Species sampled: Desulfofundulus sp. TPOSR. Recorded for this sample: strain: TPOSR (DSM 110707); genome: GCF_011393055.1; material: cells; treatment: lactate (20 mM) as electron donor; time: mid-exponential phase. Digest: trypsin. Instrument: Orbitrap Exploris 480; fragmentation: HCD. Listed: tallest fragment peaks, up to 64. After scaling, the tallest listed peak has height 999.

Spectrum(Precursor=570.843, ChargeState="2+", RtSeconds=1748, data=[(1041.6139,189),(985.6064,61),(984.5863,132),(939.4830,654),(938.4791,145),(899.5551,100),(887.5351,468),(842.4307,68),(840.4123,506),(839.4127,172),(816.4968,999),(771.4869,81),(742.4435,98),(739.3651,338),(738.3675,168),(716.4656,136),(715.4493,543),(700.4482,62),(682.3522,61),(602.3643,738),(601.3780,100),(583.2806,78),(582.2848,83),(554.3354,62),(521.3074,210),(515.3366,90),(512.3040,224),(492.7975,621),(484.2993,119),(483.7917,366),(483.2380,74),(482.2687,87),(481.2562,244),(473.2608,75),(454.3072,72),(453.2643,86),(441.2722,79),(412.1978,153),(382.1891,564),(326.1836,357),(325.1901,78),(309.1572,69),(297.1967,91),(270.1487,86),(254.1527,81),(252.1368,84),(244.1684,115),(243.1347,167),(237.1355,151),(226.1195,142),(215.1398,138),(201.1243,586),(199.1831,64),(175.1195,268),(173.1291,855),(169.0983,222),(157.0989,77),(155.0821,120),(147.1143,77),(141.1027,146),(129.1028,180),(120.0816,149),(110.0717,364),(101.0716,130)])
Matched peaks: 101.0716 -> imm. Q, 129.1028 -> a2, 157.0989 -> b2, 175.1195 -> y1, 226.1195 -> internal GPA, 252.1368 -> internal PAT-H2O, 254.1527 -> b3, 270.1487 -> internal PAT, 325.1901 -> b4, 483.7917 -> y9-H2O(2+), 492.7975 -> y9(2+), 512.3040 -> y10-H2O(2+), 515.3366 -> y4, 521.3074 -> y10(2+), 602.3643 -> y5, 715.4493 -> y6, 816.4968 -> y7, 887.5351 -> y8, 984.5863 -> y9, 1041.6139 -> y10
Candidates, best first: {"VGPATLSQVLR": 0.99}
Modifications: none
Share of listed intensity explained: 41%
Backbone bonds with an ion: 8 of 10
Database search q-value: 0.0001
Observed mass: 1139.671 Da
Order taken from the database: Q8-L10